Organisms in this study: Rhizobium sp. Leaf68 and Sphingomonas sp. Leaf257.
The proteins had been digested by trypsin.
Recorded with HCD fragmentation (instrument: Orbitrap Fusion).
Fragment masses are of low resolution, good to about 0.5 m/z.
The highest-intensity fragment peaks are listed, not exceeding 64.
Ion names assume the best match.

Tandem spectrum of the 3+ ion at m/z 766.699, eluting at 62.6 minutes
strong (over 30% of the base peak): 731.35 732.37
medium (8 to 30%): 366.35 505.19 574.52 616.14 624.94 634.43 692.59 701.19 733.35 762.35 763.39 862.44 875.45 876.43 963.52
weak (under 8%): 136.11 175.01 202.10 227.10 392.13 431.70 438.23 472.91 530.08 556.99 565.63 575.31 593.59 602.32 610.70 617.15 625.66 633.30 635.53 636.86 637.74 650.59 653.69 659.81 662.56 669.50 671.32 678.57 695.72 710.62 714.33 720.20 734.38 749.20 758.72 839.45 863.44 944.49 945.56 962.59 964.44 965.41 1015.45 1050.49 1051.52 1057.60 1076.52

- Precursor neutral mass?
  Multiplying (m/z − 1.00728) by 3 gives a neutral mass of 2297.075 Da.

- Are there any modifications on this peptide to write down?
  Yes, specifically carbamidomethylation on C18.

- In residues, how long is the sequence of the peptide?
  The peptide has 20 residues.

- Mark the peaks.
  y1 +R 175.01; y3 +C[+57.0215]G 392.13; y4 +I 505.19; y5 +E 634.43; y6 +P 731.35; y6(2+) 366.35; y7 +M 862.44; y7(2+) 431.70; y8 +T 963.52; y9 +S 1050.49; b5 633.30; b6 +E 762.35; b7 +L 875.45; b7(2+) 438.23; b8 +S 962.59; b9 +N 1076.52; b10(2+) +A 574.52; b11(2+) +T 624.94; y6-17 714.33; b8-18 944.49; Y immonium 136.11; y5 13C 635.53; y6 13C 732.37; b6 13C 763.39; y7 13C 863.44; y8 13C 964.44; y9 13C 1051.52

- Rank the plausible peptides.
  LREAYELSNATSTMPEIC[+57.0215]GR
Confidence in the match: 0.99

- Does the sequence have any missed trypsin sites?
  It contains 1, located after R2.

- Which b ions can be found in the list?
  b5, b6, b7, b8, b9, b10 and b11.

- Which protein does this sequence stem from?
  NAD(P)-dependent oxidoreductase (HKX05_12045, A0A7Y7URZ2, Sphingomonas sanguinis), residues 78 to 97; number of other genes with the same peptide: 1.

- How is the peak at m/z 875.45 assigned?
  The ion b7 gives the peak at m/z 875.45; it corresponds to the first 7 residues (LREAYEL), charge 1+.